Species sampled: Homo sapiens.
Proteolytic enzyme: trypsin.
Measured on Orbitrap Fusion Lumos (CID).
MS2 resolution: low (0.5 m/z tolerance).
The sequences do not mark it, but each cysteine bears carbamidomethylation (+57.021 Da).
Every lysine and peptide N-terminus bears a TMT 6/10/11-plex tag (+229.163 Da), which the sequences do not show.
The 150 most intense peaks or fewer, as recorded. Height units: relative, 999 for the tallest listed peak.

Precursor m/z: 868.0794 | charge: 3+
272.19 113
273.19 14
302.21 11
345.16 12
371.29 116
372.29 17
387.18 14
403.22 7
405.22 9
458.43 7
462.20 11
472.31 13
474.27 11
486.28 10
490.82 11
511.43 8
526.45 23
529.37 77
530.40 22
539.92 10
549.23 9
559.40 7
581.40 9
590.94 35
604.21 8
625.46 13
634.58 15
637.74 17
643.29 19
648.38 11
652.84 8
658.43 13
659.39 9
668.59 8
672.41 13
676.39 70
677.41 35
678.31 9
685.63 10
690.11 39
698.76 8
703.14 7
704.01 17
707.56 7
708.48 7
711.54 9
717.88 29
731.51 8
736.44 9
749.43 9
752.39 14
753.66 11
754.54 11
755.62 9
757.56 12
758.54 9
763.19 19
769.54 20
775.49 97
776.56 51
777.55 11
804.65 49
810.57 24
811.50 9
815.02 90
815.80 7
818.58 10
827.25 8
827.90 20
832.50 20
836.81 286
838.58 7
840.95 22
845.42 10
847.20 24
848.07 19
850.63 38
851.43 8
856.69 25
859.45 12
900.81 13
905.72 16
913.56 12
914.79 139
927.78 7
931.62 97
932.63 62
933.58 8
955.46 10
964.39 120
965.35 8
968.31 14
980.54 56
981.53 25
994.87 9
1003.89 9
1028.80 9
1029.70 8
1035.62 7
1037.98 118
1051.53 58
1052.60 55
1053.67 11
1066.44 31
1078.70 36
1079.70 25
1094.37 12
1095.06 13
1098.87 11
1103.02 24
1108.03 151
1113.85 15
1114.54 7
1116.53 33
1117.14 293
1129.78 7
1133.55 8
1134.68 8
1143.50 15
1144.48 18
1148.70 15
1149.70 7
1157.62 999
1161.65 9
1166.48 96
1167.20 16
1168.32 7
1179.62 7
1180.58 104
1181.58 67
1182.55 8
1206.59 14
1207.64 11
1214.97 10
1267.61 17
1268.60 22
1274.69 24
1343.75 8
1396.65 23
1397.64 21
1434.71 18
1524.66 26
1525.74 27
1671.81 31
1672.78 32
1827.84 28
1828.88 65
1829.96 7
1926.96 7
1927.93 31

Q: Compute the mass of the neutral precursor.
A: The value is 2601.216 Da, the product of (m/z − 1.00728) and 3.

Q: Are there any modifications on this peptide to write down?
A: Yes, list oxidation on M16.

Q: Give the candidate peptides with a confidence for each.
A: DEYDDLAESEQFGVVM[Oxidation]GTVPR
Probability correct: 99%

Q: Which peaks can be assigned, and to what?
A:
| m/z | ion |
|---|---|
| 272.19 | y2 |
| 371.29 | y3 |
| 372.29 | y3 13C |
| 529.37 | y5 |
| 530.40 | y5 13C |
| 676.39 | y6 |
| 677.41 | y6 13C |
| 775.49 | y7 |
| 836.81 | b12^2 |
| 914.79 | b14^2 |
| 931.62 | y9 |
| 932.63 | y9 13C |
| 964.39 | b15^2 |
| 980.54 | b6 |
| 981.53 | b6 13C |
| 1051.53 | b7 |
| 1078.70 | y10 |
| 1079.70 | y10 13C |
| 1116.53 | b18^2 |
| 1166.48 | b19^2 |
| 1180.58 | b8 |
| 1181.58 | b8 13C |
| 1396.65 | b10 |
| 1397.64 | b10 13C |
| 1524.66 | b11 |
| 1525.74 | b11 13C |
| 1671.81 | b12 |
| 1672.78 | b12 13C |
| 1827.84 | b14 |

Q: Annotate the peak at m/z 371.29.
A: m/z 371.29: y3, the last 3 residues (VPR), charge 1+.

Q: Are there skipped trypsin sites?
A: None present.

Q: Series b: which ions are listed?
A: b6, b7, b8, b10, b11, b12, b14, b15, b18 and b19.

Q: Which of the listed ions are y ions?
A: y2, y3, y5, y6, y7, y9 and y10.